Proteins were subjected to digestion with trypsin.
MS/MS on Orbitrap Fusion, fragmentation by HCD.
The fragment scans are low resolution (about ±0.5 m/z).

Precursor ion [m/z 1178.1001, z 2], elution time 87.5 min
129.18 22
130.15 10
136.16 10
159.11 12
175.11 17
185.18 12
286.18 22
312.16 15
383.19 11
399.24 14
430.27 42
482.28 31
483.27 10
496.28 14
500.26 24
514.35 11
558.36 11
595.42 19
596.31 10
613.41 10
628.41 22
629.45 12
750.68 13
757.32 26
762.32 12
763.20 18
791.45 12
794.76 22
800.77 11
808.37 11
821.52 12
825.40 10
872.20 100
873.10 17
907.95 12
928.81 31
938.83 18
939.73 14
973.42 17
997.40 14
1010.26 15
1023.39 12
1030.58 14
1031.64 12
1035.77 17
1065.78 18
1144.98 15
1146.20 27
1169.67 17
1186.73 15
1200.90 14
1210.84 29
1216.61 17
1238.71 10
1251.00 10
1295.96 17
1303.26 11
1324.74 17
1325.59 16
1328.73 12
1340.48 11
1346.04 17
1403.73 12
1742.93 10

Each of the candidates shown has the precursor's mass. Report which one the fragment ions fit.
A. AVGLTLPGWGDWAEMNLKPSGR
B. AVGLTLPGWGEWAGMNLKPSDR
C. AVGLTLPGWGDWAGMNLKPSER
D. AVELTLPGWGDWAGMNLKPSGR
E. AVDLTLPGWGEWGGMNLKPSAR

Candidate E: AVDLTLPGWGEWGGMNLKPSAR.

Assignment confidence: high
Annotated peaks:
  159.11 imm(W)
  175.11 y1
  286.18 b3
  399.24 b4
  430.27 y4
  482.28 b5-H2O
  483.27 b5-H2O M+1
  500.26 b5
  558.36 y5
  595.42 b6-H2O
  613.41 b6
  872.20 y16^2+
  928.81 y17^2+
  973.42 y9
  1030.58 y10
  1035.77 y19^2+
  1216.61 y11
  1742.93 y16